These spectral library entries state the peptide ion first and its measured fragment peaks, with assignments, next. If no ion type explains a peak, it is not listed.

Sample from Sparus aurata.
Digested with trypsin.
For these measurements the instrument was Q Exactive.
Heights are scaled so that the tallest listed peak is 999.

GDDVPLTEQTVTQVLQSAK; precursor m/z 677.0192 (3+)
[
145.060(160) = a2
147.112(750) = y1
173.055(346) = b2
200.138(163) = y2-H2O
201.122(501) = y2-NH3
288.081(999) = b3
305.180(168) = y3
312.190(165) = int PLT
329.180(200) = int QTV
341.143(314) = int TEQ-H2O
359.153(416) = int TEQ
546.322(320) = y5
569.291(194) = int PLTEQ
645.391(207) = y6
773.450(210) = y7
874.495(578) = y8
973.564(180) = y9
1074.612(237) = y10
1331.709(180) = y12
]
Reliability: almost certain

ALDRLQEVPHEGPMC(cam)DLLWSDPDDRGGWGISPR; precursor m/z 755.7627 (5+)
[
272.171(53) = y2
276.064(38) = int C(cam)D
359.202(39) = y3
444.222(44) = int WGIS
493.268(119) = y9 2+
529.307(38) = y5
550.781(300) = y10 2+
648.308(43) = y12-NH3 2+
656.820(999) = y12 2+
673.343(93) = b12 2+
714.333(160) = y13 2+
757.849(499) = y14 2+
787.393(139) = b14 2+
826.441(127) = b7
829.431(41) = y8
841.881(42) = y15-H2O 2+
842.374(54) = y15-NH3 2+
850.888(705) = y15 2+
867.405(41) = b15 2+
907.430(194) = y16 2+
924.917(696) = b16 2+
925.506(267) = b8
981.459(420) = b17 2+
1038.001(197) = b18 2+
1288.658(70) = b11
]
Reliability: almost certain